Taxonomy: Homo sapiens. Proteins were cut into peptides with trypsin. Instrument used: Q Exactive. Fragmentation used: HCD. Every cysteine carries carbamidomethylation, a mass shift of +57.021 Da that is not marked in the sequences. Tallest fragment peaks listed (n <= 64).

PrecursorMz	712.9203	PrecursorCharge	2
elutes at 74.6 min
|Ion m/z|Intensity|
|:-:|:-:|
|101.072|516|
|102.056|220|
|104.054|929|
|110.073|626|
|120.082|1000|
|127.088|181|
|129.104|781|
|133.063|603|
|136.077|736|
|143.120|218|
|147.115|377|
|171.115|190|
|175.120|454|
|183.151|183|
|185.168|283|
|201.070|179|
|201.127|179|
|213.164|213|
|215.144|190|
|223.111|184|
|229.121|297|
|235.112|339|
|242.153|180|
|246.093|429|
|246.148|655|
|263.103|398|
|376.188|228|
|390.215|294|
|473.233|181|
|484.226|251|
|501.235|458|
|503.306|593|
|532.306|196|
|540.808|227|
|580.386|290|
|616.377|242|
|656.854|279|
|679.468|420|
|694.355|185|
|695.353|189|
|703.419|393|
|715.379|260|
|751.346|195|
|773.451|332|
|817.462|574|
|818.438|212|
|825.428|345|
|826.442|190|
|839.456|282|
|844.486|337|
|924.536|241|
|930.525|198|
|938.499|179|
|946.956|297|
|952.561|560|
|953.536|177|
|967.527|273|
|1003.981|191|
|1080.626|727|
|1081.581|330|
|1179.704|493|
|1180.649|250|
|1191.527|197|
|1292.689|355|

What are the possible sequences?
{"GDTNIKPILQVIN": "99%"}

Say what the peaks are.
b10 1080.626, y2 246.148, y1 133.063, b9 952.561, imm Q 101.072, b11 1179.704, b5 501.235, y2-NH3 229.121, b8 839.456, b10 2+ 540.808, b10-NH3 2+ 532.306

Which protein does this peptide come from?
Replication protein A 70 kDa DNA-binding subunit (RPA1, P27694), residues 17 to 29.